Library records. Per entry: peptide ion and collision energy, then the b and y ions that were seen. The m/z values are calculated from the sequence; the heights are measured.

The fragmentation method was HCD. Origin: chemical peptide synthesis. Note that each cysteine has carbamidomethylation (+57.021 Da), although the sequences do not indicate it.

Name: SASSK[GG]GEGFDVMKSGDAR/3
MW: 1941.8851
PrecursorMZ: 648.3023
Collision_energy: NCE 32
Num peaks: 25
159.076 38 b(2)
175.119 18 y(1)
246.108 8 b(3)
246.156 100 y(2)
317.169 10 y(6)++
382.690 8 y(7)++
418.204 12 y(4)
432.224 9 y(8)++
489.737 6 y(9)++
505.237 53 y(5)
563.271 6 y(10)++
591.782 25 y(11)++
633.331 44 y(6)
656.304 15 y(12)++
684.814 71 y(13)++
764.372 45 y(7)
805.883 20 y(14)++
849.375 20 b(16)++
863.440 15 y(8)
892.915 19 y(16)++
978.467 18 y(9)
1080.459 7 b(10)
1179.528 6 b(11)
1182.557 11 y(11)
1368.621 15 y(13)

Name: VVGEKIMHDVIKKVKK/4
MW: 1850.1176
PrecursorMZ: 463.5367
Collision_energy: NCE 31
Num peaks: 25
147.113 11 y(1)
199.144 14 b(2)
275.208 5 y(2)
315.737 1 y(5)++
372.279 2 y(6)++
374.276 4 y(3)
421.813 7 y(7)++
479.326 5 y(8)++
489.646 11 y(12)+++
502.371 6 y(4)
505.260 4 b(9)++
532.660 2 y(13)+++
547.856 10 y(9)++
551.668 100 y(14)+++
584.690 51 y(15)+++
613.376 16 y(10)++
630.466 8 y(5)
669.918 18 y(11)++
733.966 12 y(12)++
739.432 3 b(13)++
743.550 6 y(6)
798.487 2 y(13)++
826.998 6 y(14)++
842.619 2 y(7)
957.646 3 y(8)

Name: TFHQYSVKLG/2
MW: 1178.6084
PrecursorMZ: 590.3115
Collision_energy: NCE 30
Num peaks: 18
189.123 44 y(2)
249.123 7 b(2)
317.218 41 y(3)
386.182 50 b(3)
432.206 6 b(7)++
466.253 100 y(8)++
496.253 15 b(8)++
503.319 8 y(5)
514.241 31 b(4)
539.788 8 y(9)++
552.795 52 b(9)++
666.382 18 y(6)
677.304 26 b(5)
764.336 21 b(6)
794.441 15 y(7)
863.405 51 b(7)
931.500 25 y(8)
991.500 16 b(8)